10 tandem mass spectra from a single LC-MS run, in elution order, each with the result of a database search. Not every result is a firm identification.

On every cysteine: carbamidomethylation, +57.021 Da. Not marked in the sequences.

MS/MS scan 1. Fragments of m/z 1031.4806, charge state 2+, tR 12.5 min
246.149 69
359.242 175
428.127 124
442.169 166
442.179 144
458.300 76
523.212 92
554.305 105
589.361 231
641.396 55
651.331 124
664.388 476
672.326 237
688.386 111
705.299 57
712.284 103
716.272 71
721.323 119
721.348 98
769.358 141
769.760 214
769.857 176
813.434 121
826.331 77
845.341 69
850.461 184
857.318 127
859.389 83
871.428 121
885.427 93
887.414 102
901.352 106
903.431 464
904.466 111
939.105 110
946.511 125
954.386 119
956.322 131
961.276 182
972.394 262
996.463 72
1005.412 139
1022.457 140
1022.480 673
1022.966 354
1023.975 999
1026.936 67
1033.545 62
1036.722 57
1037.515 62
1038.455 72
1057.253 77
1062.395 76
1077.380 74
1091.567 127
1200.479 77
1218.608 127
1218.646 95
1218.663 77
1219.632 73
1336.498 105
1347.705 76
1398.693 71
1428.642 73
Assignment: QEEAEEQGAGSPGQPAHLAR 80% or anything else 20%
What each peak is: {"y3": 359.242, "y6": 664.388, "y9": 946.511, "y10": 1033.545, "y13": 1218.646, "b6": 716.272, "b8": 901.352, "b9": 972.394, "b7-H2O": 826.331, "b9-H2O": 954.386, "precursor-H2O 2+": 1022.480, "precursor-NH3 2+": 1022.966}

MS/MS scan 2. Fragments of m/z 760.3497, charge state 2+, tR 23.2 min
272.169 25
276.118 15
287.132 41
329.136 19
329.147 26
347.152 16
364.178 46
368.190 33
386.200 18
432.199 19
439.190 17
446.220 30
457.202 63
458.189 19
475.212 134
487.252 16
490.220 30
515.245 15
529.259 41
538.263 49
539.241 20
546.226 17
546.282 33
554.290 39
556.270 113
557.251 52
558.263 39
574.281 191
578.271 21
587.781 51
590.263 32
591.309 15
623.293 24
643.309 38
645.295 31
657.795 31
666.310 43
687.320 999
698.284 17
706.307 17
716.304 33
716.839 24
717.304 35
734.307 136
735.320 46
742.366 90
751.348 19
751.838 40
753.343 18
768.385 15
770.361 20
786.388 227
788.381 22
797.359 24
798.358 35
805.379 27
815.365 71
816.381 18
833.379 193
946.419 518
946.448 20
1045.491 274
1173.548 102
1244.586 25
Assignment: STSAQRDAELPSEE 55% or SDSGKVSTENGDAPR 20% or anything else 25%
What each peak is (top candidate): {"y5": 574.281, "y9": 1045.491, "y10": 1173.548, "y11": 1244.586, "y12 2+": 666.310, "y13 2+": 716.839, "b3": 276.118, "b4": 347.152, "b5": 475.212, "b9": 946.419, "y5-H2O": 556.270, "y10-H2O 2+": 578.271, "y12-NH3 2+": 657.795, "b4-H2O": 329.147, "b5-H2O": 457.202, "b5-NH3": 458.189, "precursor-H2O 2+": 751.348, "precursor-NH3 2+": 751.838}

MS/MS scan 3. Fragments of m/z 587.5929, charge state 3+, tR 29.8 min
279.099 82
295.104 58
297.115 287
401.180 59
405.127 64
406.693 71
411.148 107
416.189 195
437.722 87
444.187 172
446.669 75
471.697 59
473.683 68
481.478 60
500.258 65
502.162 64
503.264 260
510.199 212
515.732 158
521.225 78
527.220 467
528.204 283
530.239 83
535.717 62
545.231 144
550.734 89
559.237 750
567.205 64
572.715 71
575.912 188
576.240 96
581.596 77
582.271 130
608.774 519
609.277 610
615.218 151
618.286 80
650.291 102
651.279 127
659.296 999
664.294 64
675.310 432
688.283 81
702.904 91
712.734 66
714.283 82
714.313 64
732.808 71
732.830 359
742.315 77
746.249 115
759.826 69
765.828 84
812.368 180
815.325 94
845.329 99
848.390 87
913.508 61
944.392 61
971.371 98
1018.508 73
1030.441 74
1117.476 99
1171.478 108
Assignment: (-18.01)-EANFTVSSMHGDMPQK 75% or anything else 25%
What each peak is: {"y4": 503.264, "y5": 618.286, "y6": 675.310, "y7": 812.368, "y7 2+": 406.693, "y9": 1030.441, "y9 2+": 515.732, "y10": 1117.476, "y10 2+": 559.237, "y11 2+": 608.774, "y12 2+": 659.296, "y13 2+": 732.830, "b3": 297.115, "b4": 444.187, "b5": 545.231, "y10-NH3 2+": 550.734, "y12-H2O 2+": 650.291, "b5-H2O": 527.220, "b5-NH3": 528.204, "b7-NH3": 714.313, "a4": 416.189, "precursor-H2O 3+": 581.596, "y11 2+ isotope": 609.277}

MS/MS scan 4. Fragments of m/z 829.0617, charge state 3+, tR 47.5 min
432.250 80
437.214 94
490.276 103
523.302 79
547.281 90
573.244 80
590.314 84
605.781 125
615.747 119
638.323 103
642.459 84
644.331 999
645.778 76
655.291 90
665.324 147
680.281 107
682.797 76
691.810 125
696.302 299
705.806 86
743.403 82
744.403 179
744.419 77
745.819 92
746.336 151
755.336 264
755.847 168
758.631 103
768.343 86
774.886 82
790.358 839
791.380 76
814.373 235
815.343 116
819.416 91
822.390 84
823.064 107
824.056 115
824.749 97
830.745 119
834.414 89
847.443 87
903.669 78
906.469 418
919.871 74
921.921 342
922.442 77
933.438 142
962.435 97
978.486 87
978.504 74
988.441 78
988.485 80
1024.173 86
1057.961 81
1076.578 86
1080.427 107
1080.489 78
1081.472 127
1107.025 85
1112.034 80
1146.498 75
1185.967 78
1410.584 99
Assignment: (+26.02)-THIQDNHDGTYTVAYVPDVTGR 30% or anything else 70%
What each peak is: {"y4": 432.250, "y5": 547.281, "y6": 644.331, "y7": 743.403, "y8": 906.469, "y10": 1076.578, "b10 2+": 573.244, "b14 2+": 790.358, "b11-H2O 2+": 645.778, "b12-H2O 2+": 696.302, "b13-NH3 2+": 746.336, "precursor-H2O 3+": 823.064}

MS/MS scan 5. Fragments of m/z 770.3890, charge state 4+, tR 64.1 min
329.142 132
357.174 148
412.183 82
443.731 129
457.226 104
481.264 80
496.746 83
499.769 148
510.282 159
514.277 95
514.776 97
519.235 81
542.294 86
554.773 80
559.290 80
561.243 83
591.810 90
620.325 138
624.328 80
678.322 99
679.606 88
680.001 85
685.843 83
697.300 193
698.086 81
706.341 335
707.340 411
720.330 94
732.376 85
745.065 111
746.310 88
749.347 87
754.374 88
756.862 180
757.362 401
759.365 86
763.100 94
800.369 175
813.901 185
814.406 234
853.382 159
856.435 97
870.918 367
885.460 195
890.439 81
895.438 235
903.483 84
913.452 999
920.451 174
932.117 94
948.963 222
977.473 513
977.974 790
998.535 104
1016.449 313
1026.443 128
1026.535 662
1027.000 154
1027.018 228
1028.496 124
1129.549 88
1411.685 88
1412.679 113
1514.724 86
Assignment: YQGHVGASLIVGGVDLTGPQLYGVHPHGSY 90%
Mass error: -2.9 ppm
Matched intensity: 60%
Protein's organism: Homo sapiens
What each peak is: {"y6": 697.300, "y8": 853.382, "y9": 1016.449, "y10": 1129.549, "y13": 1411.685, "y13 2+": 706.341, "y14 2+": 756.862, "y16 2+": 870.918, "y17 2+": 920.451, "y18 2+": 948.963, "y19 2+": 977.473, "y20 2+": 1027.018, "b7 2+": 357.174, "b8": 800.369, "b9": 913.452, "b9 2+": 457.226, "b10": 1026.535, "b12 2+": 591.810, "b13 2+": 620.325, "b9-H2O": 895.438, "a9": 885.460, "a10": 998.535, "GGVD internal": 329.142, "PQLYG internal": 559.290, "y19 2+ isotope": 977.974, "y13 isotope": 1412.679}

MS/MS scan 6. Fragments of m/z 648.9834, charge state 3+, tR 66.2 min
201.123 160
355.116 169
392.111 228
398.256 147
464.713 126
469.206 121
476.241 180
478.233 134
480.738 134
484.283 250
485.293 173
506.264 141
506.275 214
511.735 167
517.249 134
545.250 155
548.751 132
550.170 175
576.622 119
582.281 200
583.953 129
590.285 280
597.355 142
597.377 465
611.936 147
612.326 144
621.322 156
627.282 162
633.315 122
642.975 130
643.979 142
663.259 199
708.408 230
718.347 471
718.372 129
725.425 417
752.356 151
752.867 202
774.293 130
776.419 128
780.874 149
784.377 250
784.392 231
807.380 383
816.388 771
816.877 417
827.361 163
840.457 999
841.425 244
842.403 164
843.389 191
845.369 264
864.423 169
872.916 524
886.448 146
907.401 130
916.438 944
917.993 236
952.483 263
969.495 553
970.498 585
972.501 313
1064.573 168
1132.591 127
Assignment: ISIEM(+15.99)N(+0.98)GTLEDQLSHLK 95%
Mass error: -11.6 ppm
Matched intensity: 54%
Protein's organism: Homo sapiens
What each peak is: {"y4": 484.283, "y5": 597.377, "y6": 725.425, "y7": 840.457, "y8": 969.495, "y14 2+": 816.388, "y15 2+": 872.916, "y15 3+": 582.281, "y16 2+": 916.438, "b2": 201.123, "b5": 590.285, "b15 2+": 843.389, "y6-NH3": 708.408, "y8-NH3": 952.483, "y8-H2O 2+": 476.241, "y9-H2O": 1064.573, "y11-NH3 2+": 612.326, "y14-H2O 2+": 807.380, "y15-NH3 2+": 864.423, "b8-H2O": 845.369, "precursor-H2O 3+": 642.975, "EM(+15.99)N(+0.98) internal": 392.111, "y8 isotope": 970.498}

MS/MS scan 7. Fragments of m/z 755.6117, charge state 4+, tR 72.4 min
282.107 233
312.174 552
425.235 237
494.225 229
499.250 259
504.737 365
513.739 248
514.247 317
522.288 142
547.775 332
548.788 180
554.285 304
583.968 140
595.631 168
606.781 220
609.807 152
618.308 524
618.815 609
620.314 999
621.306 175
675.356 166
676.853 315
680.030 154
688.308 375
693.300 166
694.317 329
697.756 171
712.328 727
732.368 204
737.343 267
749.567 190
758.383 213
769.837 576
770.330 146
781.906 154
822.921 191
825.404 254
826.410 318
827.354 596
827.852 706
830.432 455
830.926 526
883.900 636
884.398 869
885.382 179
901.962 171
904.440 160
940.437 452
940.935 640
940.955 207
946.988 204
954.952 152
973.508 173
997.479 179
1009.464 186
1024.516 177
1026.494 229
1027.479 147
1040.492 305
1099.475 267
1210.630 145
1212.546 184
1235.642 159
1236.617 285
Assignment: GEKPNGEINSILLDYYLWDYAHDHR with an M+1 precursor 50% or GEKPNGEIN(+0.98)SILLDYYLWDYAHDHR 35% or anything else 15%
Protein's organism: Homo sapiens
What each peak is (top candidate): {"y2": 312.174, "y8": 1099.475, "y9": 1212.546, "y9 2+": 606.781, "y10 2+": 688.308, "y11 2+": 769.837, "y12 2+": 827.354, "y13 2+": 883.900, "y14 2+": 940.437, "y16 2+": 1040.492, "b7": 712.328, "b8": 825.404, "b10": 1026.494, "b10 2+": 513.739, "b7-H2O": 694.317, "b10-NH3": 1009.464, "b10-H2O 2+": 504.737, "b12-NH3": 1235.642, "b12-NH3 2+": 618.308, "b14-NH3 2+": 732.368, "b12-NH3 2+ isotope": 618.815, "b8 isotope": 826.410, "y12 2+ isotope": 827.852, "y13 2+ isotope": 884.398, "y14 2+ isotope": 940.935}

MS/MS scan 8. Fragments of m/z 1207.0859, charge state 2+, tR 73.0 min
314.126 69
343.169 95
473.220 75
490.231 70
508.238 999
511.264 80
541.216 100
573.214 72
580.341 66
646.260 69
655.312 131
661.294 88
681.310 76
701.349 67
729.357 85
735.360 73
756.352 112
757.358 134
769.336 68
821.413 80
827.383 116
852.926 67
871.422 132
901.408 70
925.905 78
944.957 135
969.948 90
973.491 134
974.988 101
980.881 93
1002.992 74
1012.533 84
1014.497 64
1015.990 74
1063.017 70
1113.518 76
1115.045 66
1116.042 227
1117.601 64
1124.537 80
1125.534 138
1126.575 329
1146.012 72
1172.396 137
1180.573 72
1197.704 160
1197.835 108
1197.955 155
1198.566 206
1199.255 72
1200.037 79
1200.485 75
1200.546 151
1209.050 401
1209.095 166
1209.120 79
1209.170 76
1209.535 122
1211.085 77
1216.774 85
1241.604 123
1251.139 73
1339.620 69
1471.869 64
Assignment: ETVSQRPGATVPTDFATFPSSAF 90%
Mass error: -1.0 ppm
Matched intensity: 34%
Protein's organism: Homo sapiens
What each peak is: {"y5": 508.238, "y6": 655.312, "y7": 756.352, "y8": 827.383, "b6": 701.349, "b11": 1126.575, "b22 2+": 1124.537, "y5-H2O": 490.231, "b17-NH3 2+": 871.422, "b18-NH3 2+": 944.957, "b22-NH3 2+": 1116.042, "precursor-NH3 2+": 1198.566}

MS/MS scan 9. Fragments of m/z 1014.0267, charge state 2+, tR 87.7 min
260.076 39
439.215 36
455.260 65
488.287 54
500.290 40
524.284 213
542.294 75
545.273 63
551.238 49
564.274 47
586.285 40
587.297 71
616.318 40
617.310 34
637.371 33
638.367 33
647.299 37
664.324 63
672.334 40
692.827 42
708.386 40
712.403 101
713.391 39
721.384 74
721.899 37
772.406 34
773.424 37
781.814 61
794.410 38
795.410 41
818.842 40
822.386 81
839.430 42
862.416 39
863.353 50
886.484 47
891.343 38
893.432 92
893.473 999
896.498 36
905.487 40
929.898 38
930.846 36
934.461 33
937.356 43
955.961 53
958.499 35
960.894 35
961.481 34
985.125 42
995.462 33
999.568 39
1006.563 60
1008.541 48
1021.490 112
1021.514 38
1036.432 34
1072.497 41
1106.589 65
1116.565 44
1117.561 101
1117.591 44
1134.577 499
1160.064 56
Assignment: QYASLTGTQALPPLFSLGY 90%
Mass error: -1.1 ppm
Matched intensity: 49%
Protein's organism: Homo sapiens
What each peak is: {"y4": 439.215, "y5": 586.285, "y8": 893.473, "y9": 1006.563, "b6": 664.324, "b8": 822.386, "b10": 1021.490, "b11": 1134.577, "b5-H2O": 545.273, "b6-NH3": 647.299, "b11-H2O": 1116.565, "b11-NH3": 1117.561, "PPLF internal": 455.260, "PPLFS internal": 542.294}

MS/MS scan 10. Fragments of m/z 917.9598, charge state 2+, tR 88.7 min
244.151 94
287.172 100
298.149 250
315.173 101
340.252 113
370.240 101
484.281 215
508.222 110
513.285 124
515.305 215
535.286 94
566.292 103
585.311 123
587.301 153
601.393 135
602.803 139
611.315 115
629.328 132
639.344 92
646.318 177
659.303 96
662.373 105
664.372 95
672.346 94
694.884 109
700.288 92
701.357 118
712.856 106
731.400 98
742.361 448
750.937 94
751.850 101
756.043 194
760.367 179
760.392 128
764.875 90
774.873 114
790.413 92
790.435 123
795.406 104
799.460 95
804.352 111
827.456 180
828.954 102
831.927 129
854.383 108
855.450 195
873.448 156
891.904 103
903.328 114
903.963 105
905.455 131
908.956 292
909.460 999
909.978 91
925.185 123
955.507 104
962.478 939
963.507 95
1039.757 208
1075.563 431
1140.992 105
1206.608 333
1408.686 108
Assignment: W(+15.99)LLAEMLGDLSDSQLK 35% or anything else 65%
What each peak is: {"y7": 790.435, "y8": 905.455, "y9": 962.478, "y10": 1075.563, "y11": 1206.608, "y14 2+": 760.392, "b5": 629.328, "b6": 760.367, "b7": 873.448, "b2-H2O": 298.149, "b5-H2O": 611.315, "b6-H2O": 742.361, "b7-H2O": 855.450, "precursor-H2O 2+": 908.956, "precursor-NH3 2+": 909.460}

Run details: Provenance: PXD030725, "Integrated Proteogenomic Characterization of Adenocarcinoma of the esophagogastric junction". The biological source of the sample is Homo sapiens. Sample conditions: material: esophagogastric junction tissue. Protein cleavage by trypsin. The measurements were made on autoflex.